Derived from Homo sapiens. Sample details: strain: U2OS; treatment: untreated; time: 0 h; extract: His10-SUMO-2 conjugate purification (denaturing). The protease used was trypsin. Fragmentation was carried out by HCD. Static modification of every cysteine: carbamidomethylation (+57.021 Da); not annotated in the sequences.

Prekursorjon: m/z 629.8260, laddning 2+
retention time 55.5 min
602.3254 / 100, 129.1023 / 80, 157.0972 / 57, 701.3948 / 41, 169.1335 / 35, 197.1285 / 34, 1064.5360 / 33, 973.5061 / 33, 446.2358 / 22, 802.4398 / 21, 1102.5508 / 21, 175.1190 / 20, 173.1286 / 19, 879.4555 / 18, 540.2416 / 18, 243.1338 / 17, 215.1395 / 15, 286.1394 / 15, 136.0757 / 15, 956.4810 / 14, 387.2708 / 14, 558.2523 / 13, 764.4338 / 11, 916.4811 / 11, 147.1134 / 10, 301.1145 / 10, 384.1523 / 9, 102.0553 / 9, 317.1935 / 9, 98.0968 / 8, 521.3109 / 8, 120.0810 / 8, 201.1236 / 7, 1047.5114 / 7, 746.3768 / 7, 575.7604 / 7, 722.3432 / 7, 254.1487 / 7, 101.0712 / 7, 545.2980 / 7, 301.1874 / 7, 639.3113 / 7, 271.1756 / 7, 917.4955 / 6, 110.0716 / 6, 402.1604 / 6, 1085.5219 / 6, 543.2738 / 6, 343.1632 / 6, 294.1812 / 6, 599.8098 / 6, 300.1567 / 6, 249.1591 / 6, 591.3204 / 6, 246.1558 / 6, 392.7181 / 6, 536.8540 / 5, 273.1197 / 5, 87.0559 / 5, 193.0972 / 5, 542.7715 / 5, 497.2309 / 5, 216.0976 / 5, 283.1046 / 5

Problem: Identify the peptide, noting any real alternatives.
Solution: [Carbamyl]-LEGNTVGVEAAR
Match probability: 0.99
Other contenders: none in contention

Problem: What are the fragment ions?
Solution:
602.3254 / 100 y6+, 129.1023 / 80 a1+, 157.0972 / 57 b1+, 701.3948 / 41 y7+, 169.1335 / 35 n/a, 197.1285 / 34 n/a, 1064.5360 / 33 n/a, 973.5061 / 33 y10+, 446.2358 / 22 y4+, 802.4398 / 21 y8+, 1102.5508 / 21 y11+, 175.1190 / 20 y1+, 173.1286 / 19 internal-TV-CO, 879.4555 / 18 n/a, 540.2416 / 18 b5-H2O+, 243.1338 / 17 n/a, 215.1395 / 15 n/a, 286.1394 / 15 b2+, 136.0757 / 15 n/a, 956.4810 / 14 y10-NH3+, 387.2708 / 14 n/a, 558.2523 / 13 b5+, 764.4338 / 11 n/a, 916.4811 / 11 y9+, 147.1134 / 10 n/a, 301.1145 / 10 internal-EGN, 384.1523 / 9 n/a, 102.0553 / 9 E immonium, 317.1935 / 9 y3+, 98.0968 / 8 n/a, 521.3109 / 8 n/a, 120.0810 / 8 n/a, 201.1236 / 7 internal-TV, 1047.5114 / 7 n/a, 746.3768 / 7 n/a, 575.7604 / 7 n/a, 722.3432 / 7 n/a, 254.1487 / 7 n/a, 101.0712 / 7 n/a, 545.2980 / 7 n/a, 301.1874 / 7 n/a, 639.3113 / 7 b6-H2O+, 271.1756 / 7 n/a, 917.4955 / 6 n/a, 110.0716 / 6 n/a, 402.1604 / 6 internal-EGNT, 1085.5219 / 6 y11-NH3+, 543.2738 / 6 y11-H2O++ 13C, 343.1632 / 6 b3+, 294.1812 / 6 n/a, 599.8098 / 6 n/a, 300.1567 / 6 internal-VEA, 249.1591 / 6 n/a, 591.3204 / 6 n/a, 246.1558 / 6 y2+, 392.7181 / 6 y8-H2O++, 536.8540 / 5 n/a, 273.1197 / 5 internal-GNT, 87.0559 / 5 N immonium, 193.0972 / 5 n/a, 542.7715 / 5 y11-H2O++, 497.2309 / 5 n/a, 216.0976 / 5 internal-NT, 283.1046 / 5 internal-EGN-H2O

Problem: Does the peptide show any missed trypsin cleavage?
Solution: Zero.

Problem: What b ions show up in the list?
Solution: b1, b2, b3 and b5.

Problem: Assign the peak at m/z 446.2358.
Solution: Assignment for m/z 446.2358: y4+, i.e. the last 4 residues (EAAR), charge 1+.